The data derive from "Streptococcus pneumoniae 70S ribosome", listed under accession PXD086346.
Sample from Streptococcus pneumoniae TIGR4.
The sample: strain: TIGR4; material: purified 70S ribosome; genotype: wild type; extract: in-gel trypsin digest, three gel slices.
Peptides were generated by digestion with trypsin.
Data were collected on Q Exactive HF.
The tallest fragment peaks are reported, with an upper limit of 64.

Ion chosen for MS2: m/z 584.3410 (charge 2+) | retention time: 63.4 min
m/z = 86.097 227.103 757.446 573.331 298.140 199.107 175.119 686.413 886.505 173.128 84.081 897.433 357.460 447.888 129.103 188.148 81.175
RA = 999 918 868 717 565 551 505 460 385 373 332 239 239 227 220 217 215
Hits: {"IAPEALAVIDR": 0.99}
Modified residues: none | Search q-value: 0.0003 | Protein match: tetrahydrofolate synthase (folC, A0A0H2UNA3) | Organism: Streptococcus pneumoniae | Neutral mass: 1166.667 Da | Residues whose order the peaks leave open: I1-P3, A7-D10
Identified fragments: imm(L/I) (86.097), internal PE (227.103), y7 (757.446), y5 (573.331), internal APE (298.140), internal PE-28 (199.107), y1 (175.119), y6 (686.413), y8 (886.505)